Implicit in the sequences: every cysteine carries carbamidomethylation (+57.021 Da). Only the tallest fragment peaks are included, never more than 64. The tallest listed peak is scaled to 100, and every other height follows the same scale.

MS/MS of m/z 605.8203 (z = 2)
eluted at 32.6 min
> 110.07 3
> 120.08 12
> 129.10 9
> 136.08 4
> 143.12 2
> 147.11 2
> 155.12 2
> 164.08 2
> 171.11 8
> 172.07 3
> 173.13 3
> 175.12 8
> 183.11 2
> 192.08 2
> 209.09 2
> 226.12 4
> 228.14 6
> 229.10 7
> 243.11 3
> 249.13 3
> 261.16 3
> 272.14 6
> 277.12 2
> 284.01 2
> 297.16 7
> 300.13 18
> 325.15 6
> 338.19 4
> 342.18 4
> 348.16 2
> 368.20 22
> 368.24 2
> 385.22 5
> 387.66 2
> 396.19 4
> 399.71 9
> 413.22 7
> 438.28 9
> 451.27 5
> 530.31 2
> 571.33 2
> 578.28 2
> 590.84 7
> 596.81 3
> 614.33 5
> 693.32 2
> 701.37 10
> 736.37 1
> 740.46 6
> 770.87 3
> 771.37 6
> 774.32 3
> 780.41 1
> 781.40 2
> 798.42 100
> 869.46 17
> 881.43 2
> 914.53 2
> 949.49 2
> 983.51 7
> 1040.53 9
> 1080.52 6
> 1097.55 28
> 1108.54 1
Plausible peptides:
1. IGGNAPSYIYR 0.99
Mods: none | Molecular formula: C55H83N15O16 | Mass error: +9.8 ppm | Bonds covered: 10 of 10 | Source protein: Translation initiation factor eIF2B subunit beta (EIF2B2, P49770) | Residues: 328-338 | Observed mass: 1209.626 Da
Fragment assignments: 175.12 (y1+), 338.19 (y2+), 451.27 (y3+), 614.33 (y4+), 701.37 (y5+), 798.42 (y6+), 399.71 (y6++), 869.46 (y7+), 983.51 (y8+), 1040.53 (y9+), 1097.55 (y10+), 171.11 (b2+), 228.14 (b3+), 342.18 (b4+), 413.22 (b5+), 780.41 (y6-H2O+), 781.40 (y6-NH3+), 1080.52 (y10-NH3+), 325.15 (b4-NH3+), 396.19 (b5-NH3+), 143.12 (a2+), 385.22 (a5+), 596.81 (prec-H2O++), 172.07 (GN internal), 229.10 (GGN internal), 243.11 (GNA internal), 300.13 (GGNA internal), 348.16 (PSY internal), 136.08 (Y immonium)

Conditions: Origin (species): Homo sapiens. MS2 fragmentation method: HCD.